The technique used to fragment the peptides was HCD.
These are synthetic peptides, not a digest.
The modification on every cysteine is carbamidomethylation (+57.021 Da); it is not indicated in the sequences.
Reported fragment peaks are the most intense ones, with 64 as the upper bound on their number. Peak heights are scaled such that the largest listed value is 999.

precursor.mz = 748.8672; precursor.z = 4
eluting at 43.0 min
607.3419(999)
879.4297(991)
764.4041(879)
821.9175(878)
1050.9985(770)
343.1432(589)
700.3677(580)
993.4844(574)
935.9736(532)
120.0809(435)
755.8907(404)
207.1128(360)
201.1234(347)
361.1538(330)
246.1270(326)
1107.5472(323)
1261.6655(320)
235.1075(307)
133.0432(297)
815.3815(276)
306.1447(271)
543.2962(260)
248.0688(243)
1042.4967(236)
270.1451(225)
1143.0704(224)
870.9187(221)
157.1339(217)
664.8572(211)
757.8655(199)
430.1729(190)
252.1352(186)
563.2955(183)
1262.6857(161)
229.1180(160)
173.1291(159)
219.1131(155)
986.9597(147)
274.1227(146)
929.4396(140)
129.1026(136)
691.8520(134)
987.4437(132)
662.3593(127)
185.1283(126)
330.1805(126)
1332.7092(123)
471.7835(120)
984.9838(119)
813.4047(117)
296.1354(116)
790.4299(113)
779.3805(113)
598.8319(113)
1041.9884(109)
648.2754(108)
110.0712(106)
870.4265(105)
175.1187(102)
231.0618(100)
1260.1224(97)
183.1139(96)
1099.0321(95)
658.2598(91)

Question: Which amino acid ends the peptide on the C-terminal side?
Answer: Residue: lysine (K).

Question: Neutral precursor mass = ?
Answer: First m/z − 1.00728, then × 4: 2991.440 Da.

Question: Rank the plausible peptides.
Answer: {"ISCLSFALDDLDDQADAAEARRAGNLGK": 0.99}

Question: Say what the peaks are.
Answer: 471.7835 [y9++], 607.3419 [y12++], 664.8572 [y13++], 700.3677 [y14++], 764.4041 [y15++], 821.9175 [y16++], 879.4297 [y17++], 935.9736 [y18++], 993.4844 [y19++], 1050.9985 [y20++], 1107.5472 [y21++], 1143.0704 [y22++], 1260.1224 [y24++], 201.1234 [b2], 361.1538 [b3], 779.3805 [b7], 129.1026 [y1-H2O], 598.8319 [y12-NH3++], 755.8907 [y15-NH3++], 813.4047 [y16-NH3++], 870.4265 [y17-H2O++], 870.9187 [y17-NH3++], 1041.9884 [y20-H2O++], 1042.4967 [y20-NH3++], 1099.0321 [y21-NH3++], 183.1139 [b2-H2O], 343.1432 [b3-H2O], 173.1291 [a2], 157.1339 [int AL-CO], 185.1283 [int AL], 207.1128 [int SF-CO], 219.1131 [int FA], 229.1180 [int LD], 231.0618 [int DD], 235.1075 [int SF], 246.1270 [int CL-CO], 248.0688 [int SC], 274.1227 [int CL], 306.1447 [int SFA], 120.0809 [imm. F], 133.0432 [imm. C(cam)]